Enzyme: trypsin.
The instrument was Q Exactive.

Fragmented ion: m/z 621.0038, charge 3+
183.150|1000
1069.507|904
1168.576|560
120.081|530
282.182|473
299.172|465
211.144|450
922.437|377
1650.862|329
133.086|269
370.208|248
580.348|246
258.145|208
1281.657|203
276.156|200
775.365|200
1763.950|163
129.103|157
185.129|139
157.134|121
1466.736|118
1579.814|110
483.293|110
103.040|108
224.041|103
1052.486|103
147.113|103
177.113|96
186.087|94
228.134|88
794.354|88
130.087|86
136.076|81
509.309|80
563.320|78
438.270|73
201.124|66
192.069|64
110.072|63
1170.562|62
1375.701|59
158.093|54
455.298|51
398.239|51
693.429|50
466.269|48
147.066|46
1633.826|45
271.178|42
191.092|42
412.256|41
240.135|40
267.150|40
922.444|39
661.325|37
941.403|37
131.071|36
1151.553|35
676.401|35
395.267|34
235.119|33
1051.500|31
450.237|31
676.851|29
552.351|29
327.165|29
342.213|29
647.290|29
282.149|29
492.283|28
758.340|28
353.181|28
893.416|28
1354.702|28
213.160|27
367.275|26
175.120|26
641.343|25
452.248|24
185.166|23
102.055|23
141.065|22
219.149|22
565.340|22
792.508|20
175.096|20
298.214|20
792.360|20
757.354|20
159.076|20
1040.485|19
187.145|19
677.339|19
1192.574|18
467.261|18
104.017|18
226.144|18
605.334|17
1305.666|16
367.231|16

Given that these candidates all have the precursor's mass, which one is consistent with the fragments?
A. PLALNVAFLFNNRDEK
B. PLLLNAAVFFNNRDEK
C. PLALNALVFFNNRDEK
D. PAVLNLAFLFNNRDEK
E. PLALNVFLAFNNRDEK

Answer: C

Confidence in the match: confident
Marked peaks:
102.055 imm. E
120.081 imm. F
129.103 y1-H2O
130.087 y1-NH3
147.113 y1
157.134 int. LA-CO
158.093 int. NA-CO
183.150 a2
185.129 int. LA
185.166 int. LV-CO
186.087 int. NA
211.144 b2
213.160 int. LV
228.134 int. LN
258.145 y2-H2O
276.156 y2
282.182 b3
298.214 int. LAL
299.172 int. ALN
370.208 int. ALNA
395.267 b4
398.239 int. NALV
412.256 int. LALN
492.283 b5-NH3
509.309 b5
552.351 a6
563.320 b6-NH3
580.348 b6
661.325 y5
676.401 b7-NH3
676.851 y11 2+
693.429 b7
757.354 y6-H2O
758.340 y6-NH3
775.365 y6
792.508 b8
922.437 y7
1051.500 y8-H2O
1052.486 y8-NH3
1069.507 y8
1151.553 y9-NH3
1168.576 y9
1281.657 y10
1466.736 y12
1579.814 y13
1633.826 y14-NH3
1650.862 y14
1763.950 y15